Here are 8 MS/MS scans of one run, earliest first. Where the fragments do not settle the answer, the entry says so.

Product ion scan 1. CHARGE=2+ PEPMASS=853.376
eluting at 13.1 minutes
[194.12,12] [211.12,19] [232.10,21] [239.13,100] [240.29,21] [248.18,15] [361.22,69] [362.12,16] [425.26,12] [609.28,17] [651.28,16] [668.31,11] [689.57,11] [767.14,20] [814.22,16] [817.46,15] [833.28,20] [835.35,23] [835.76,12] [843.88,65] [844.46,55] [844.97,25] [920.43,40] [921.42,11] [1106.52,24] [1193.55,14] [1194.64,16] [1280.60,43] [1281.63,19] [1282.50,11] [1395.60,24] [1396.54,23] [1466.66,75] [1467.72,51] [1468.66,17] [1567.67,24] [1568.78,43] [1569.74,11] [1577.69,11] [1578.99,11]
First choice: HTADSSSVSGSNVDEGR selected as M+1
Conf.: almost certain
PTMs: none
Elemental formula: C65H105N23O31
Backbone bonds with an ion: 10 of 16
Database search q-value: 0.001
Precursor neutral mass: 1704.737 Da (M+1 peak)
Annotated peaks:
| m/z | ion |
|---|---|
| 211.12 | a2 |
| 232.10 | y2 |
| 239.13 | b2 |
| 361.22 | y3 |
| 362.12 | y3 iso1 |
| 425.26 | b4 |
| 668.31 | b7-18 |
| 833.28 | y8 |
| 843.88 | parent-18^2 |
| 920.43 | y9 |
| 921.42 | y9 iso1 |
| 1106.52 | y11 |
| 1193.55 | y12 |
| 1280.60 | y13 |
| 1281.63 | y13 iso1 |
| 1395.60 | y14 |
| 1396.54 | y14 iso1 |
| 1466.66 | y15 |
| 1467.72 | y15 iso1 |
| 1567.67 | y16 |

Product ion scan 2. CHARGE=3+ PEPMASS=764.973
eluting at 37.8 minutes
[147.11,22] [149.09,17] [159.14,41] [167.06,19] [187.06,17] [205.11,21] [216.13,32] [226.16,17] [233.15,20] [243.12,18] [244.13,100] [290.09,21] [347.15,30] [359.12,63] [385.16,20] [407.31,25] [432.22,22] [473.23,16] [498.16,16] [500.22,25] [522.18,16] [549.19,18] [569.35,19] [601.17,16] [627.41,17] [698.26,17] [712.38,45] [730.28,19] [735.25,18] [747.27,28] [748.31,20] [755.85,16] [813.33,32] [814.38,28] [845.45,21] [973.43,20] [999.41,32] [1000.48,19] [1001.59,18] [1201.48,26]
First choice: EMC[Carbamidomethyl]EGLLEESDGEDEHEAGR selected as M+1
Conf.: highly likely
PTMs: carbamidomethylation on C3
Elemental formula: C89H138N26O41S2
Backbone bonds with an ion: 7 of 19
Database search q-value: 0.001
Precursor neutral mass: 2291.897 Da (M+1 peak)
Annotated peaks:
| m/z | ion |
|---|---|
| 233.15 | a2 |
| 243.12 | b2-18 |
| 407.31 | y7^2 |
| 432.22 | y4 |
| 500.22 | y9^2 |
| 522.18 | a4 |
| 549.19 | y10-17^2 or y10-18^2 |
| 569.35 | y5 |
| 601.17 | y11^2 |
| 698.26 | y6 |
| 730.28 | y13^2 |
| 813.33 | y7 |
| 999.41 | y9 |
| 1000.48 | y9 iso1 |
| 1201.48 | y11 |

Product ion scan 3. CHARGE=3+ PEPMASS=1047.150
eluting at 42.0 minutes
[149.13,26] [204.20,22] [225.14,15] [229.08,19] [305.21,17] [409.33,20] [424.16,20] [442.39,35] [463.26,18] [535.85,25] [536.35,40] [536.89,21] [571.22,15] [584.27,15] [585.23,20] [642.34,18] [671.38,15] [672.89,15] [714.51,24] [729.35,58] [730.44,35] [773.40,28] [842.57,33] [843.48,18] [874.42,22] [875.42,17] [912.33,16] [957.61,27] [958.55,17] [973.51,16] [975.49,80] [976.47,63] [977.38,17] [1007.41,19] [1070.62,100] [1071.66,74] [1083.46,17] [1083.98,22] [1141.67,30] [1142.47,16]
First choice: SPHSPSPIATPPSQSSSC[Trioxidation]SDAPMLSTVHSAK
Conf.: less likely
Precursor neutral mass: 3138.428 Da
Annotated peaks:
| m/z | ion |
|---|---|
| 305.21 | y3 |
| 409.33 | b4 |
| 442.39 | y4 |
| 535.85 | y10^2 |
| 585.23 | b12^2 |
| 642.34 | y6 |
| 729.35 | y7 |
| 730.44 | y7 iso1 |
| 842.57 | y8 |
| 843.48 | y8 iso1 |
| 874.42 | b9 |
| 957.61 | b10-18 |
| 958.55 | b10-18 iso1 |
| 973.51 | y9 |
| 975.49 | b10 |
| 976.47 | b10 iso1 |
| 1070.62 | y10 |
| 1071.66 | y10 iso1 |
| 1083.46 | y21^2 |
| 1083.98 | b22^2 |
| 1141.67 | y11 |
| 1142.47 | y11 iso1 |

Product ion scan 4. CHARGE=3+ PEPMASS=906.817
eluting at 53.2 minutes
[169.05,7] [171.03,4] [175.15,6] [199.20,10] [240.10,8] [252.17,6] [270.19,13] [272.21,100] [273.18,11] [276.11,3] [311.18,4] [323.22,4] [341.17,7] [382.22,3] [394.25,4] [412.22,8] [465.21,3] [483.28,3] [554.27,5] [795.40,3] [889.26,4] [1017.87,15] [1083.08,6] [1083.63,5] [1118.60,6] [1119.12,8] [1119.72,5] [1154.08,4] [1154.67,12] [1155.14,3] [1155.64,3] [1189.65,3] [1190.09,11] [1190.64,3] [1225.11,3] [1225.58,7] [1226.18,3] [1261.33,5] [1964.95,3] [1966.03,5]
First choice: TPAAAAAMNLASPR[Methyl]TAVAPSAVNLADPR
Conf.: less likely
Precursor neutral mass: 2717.429 Da
Annotated peaks:
| m/z | ion |
|---|---|
| 175.15 | y1 |
| 199.20 | b2 |
| 252.17 | b3-18 |
| 270.19 | b3 |
| 272.21 | y2 |
| 323.22 | b4-18 |
| 341.17 | b4 |
| 394.25 | b5-18 |
| 412.22 | b5 |
| 465.21 | b6-18 |
| 483.28 | b6 |
| 889.26 | b19^2 |
| 1017.87 | y20^2 or b22^2 |
| 1083.08 | y21^2 |
| 1118.60 | y22^2 |
| 1154.08 | y23^2 |
| 1190.09 | y24^2 |
| 1225.11 | y25^2 |

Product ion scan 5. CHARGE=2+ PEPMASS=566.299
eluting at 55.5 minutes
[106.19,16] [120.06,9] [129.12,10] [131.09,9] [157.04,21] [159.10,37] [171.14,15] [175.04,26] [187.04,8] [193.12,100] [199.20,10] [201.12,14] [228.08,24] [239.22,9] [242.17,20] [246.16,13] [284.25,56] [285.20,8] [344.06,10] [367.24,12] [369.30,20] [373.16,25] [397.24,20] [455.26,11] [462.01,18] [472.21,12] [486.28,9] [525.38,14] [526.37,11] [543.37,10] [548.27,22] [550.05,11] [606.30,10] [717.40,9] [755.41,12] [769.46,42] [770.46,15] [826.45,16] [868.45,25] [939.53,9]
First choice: LGLIQEDVASS
Conf.: almost certain
PTMs: none
Elemental formula: C48H82N12O19
Backbone bonds with an ion: 8 of 10
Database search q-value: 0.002
Precursor neutral mass: 1130.583 Da
Annotated peaks:
| m/z | ion |
|---|---|
| 106.19 | y1 |
| 171.14 | b2 |
| 193.12 | y2 |
| 246.16 | y3-18 |
| 284.25 | b3 |
| 369.30 | a4 |
| 397.24 | b4 |
| 525.38 | b5 |
| 769.46 | b7 |
| 770.46 | b7 iso1 |
| 868.45 | b8 |
| 939.53 | b9 |

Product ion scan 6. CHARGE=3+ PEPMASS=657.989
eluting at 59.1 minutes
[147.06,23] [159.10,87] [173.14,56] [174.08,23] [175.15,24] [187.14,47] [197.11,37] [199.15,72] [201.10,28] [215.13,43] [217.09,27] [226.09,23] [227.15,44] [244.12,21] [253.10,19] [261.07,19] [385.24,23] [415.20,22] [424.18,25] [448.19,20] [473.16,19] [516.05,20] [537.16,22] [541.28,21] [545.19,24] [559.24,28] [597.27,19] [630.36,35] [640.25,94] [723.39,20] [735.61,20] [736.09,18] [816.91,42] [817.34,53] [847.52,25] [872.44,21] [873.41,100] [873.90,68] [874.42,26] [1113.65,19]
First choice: EIENEQINGPFYLYNK selected as M+1
Conf.: highly likely
PTMs: none
Elemental formula: C90H131N21O29
Backbone bonds with an ion: 5 of 15
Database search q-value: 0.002
Precursor neutral mass: 1970.945 Da (M+1 peak)
Annotated peaks:
| m/z | ion |
|---|---|
| 147.06 | y1 |
| 215.13 | a2 |
| 244.12 | y2-17 |
| 261.07 | y2 |
| 424.18 | y3 |
| 537.16 | y4 |
| 597.27 | b5-18 |
| 847.52 | y6 |

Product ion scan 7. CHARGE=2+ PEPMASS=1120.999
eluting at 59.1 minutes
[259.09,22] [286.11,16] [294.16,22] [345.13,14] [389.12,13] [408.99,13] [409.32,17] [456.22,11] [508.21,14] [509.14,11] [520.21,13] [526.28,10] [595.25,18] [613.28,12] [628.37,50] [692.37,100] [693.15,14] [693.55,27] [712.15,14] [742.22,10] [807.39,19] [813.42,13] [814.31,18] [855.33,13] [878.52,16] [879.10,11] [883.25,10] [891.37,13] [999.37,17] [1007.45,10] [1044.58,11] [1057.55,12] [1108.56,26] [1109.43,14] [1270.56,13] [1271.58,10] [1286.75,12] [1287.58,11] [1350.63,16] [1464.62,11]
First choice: EELN[Deamidated]GSFLNQTEADPSVDM[Oxidation]K
Conf.: more likely than not
Precursor neutral mass: 2239.983 Da
Annotated peaks:
| m/z | ion |
|---|---|
| 259.09 | b2 |
| 294.16 | y2 |
| 409.32 | y3 |
| 508.21 | y4 |
| 526.28 | b5-18 |
| 595.25 | y5 |
| 613.28 | b6-18 |
| 692.37 | y6 |
| 807.39 | y7 |
| 891.37 | b8 |
| 1007.45 | y9 |
| 1108.56 | y10 |
| 1109.43 | y10 iso1 |
| 1350.63 | y12 |

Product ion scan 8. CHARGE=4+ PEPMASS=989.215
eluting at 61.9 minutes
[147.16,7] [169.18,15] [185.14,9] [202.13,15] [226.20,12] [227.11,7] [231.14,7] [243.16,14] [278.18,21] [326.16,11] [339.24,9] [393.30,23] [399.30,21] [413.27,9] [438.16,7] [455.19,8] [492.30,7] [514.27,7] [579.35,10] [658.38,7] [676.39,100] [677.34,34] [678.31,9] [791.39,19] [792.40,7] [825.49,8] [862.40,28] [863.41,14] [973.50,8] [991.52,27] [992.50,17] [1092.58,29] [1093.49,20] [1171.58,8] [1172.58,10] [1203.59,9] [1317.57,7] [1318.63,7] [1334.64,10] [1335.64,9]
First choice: NSGPVSEVNTGFSPEVKEELNGSFLNQTEADPSVDMK selected as M+1
Conf.: highly likely
PTMs: none
Elemental formula: C168H262N44O64S
Backbone bonds with an ion: 13 of 36
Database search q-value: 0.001
Precursor neutral mass: 3952.831 Da (M+1 peak)
Annotated peaks:
| m/z | ion |
|---|---|
| 147.16 | y1 |
| 185.14 | b2-17 |
| 202.13 | b2 |
| 231.14 | a3 |
| 278.18 | y2 |
| 393.30 | y3 |
| 438.16 | b5-17 |
| 455.19 | b5 |
| 492.30 | y4 |
| 514.27 | a6 |
| 579.35 | y5 |
| 658.38 | y6-18 |
| 676.39 | y6 |
| 677.34 | y6 iso1 |
| 791.39 | y7 |
| 792.40 | y7 iso1 |
| 862.40 | y8 |
| 863.41 | y8 iso1 |
| 973.50 | y9-18 |
| 991.52 | y9 |
| 992.50 | y9 iso1 |
| 1092.58 | y10 |
| 1093.49 | y10 iso1 |
| 1172.58 | b12-17 |
| 1203.59 | y11-17 |
| 1317.57 | y12-17 |
| 1318.63 | y12-17 iso1 |
| 1334.64 | y12 |
| 1335.64 | y12 iso1 |

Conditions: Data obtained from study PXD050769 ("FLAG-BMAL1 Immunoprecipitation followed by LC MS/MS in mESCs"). The sample originates from Mus musculus. Recorded for this sample: strain: embryonic stem cells; material: nuclear extract; genotype: FLAG-BMAL1 expressing; treatment: anti-FLAG immunoprecipitation; extract: anti-FLAG pull-down, on-bead tryptic digest. The protease here was trypsin. Spectra were acquired by HCD fragmentation; the instrument was LTQ Orbitrap. The fragment scans are low resolution (about ±0.5 m/z).